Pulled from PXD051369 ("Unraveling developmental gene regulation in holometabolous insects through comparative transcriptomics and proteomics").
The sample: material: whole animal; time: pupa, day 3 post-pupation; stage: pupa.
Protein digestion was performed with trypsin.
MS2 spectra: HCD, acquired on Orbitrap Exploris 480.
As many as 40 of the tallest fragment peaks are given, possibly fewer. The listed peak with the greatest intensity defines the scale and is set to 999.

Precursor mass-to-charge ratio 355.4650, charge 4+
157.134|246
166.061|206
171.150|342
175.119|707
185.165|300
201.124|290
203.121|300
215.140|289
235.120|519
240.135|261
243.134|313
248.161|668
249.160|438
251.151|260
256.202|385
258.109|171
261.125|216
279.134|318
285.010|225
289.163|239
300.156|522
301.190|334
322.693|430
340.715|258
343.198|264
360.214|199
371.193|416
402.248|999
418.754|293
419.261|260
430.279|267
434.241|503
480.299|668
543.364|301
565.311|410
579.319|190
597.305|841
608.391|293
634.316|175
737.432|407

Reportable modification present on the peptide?
Nope.

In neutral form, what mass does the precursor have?
The value is 1417.831 Da, the product of (m/z − 1.00728) and 4.

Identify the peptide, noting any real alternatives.
LEGAIVVEKPHVK
Est. probability: 99%

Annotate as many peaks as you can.
| m/z | ion |
|---|---|
| 608.391 | y_5+ |
| 737.432 | y_6+ |
| 418.754 | y_7++ |
| 243.134 | b_2+ |
| 300.156 | b_3+ |
| 371.193 | b_4+ |
| 360.214 | y_6-H2O++ |
| 215.140 | a_2+ |
| 343.198 | a_4+ |
| 258.109 | int EGA |

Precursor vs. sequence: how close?
Compared with the calculated m/z (355.4646), the error amounts to +1.1 ppm.